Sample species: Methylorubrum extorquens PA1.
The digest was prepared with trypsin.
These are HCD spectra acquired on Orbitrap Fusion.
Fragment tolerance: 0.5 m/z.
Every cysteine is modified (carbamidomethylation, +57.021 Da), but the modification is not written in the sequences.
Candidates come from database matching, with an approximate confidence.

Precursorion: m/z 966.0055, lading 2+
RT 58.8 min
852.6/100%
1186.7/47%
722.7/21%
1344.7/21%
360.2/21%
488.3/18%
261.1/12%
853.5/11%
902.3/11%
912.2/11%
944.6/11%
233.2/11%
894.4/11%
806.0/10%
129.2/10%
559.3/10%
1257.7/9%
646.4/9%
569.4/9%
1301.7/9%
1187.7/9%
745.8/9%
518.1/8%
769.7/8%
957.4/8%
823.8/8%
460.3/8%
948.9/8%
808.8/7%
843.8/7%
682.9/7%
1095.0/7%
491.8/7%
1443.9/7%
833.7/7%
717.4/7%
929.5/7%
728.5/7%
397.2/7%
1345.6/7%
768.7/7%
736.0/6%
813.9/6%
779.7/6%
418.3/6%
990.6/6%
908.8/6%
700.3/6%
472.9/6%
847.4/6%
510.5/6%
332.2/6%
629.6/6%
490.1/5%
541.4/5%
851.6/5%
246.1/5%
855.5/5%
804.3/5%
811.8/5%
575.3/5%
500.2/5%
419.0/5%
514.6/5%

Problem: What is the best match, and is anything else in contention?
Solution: AGVPYVSAPVFGRPDAAEK, probability 99%

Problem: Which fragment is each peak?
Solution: 418.3 [y4] | 990.6 [y9] | 1186.7 [y11] | 1257.7 [y12] | 1344.7 [y13] | 1443.9 [y14] | 722.7 [y14^2+] | 852.6 [y16^2+] | 902.3 [y17^2+] | 129.2 [b2] | 488.3 [b5] | 1301.7 [b13] | 569.4 [b6-18] | 460.3 [a5] | 559.3 [a6] | 646.4 [a7] | 717.4 [a8] | 1187.7 [y11 13C] | 1345.6 [y13 13C]

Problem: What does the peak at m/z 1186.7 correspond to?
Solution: For m/z 1186.7, the assignment is y11: the last 11 residues (PVFGRPDAAEK), charge 1+.

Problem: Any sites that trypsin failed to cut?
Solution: No, none.

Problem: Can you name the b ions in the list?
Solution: b2, b5 and b13.

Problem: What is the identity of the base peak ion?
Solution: The annotation at m/z 852.6 is y16^2+, which stands for the last 16 residues (PYVSAPVFGRPDAAEK), charge 2+.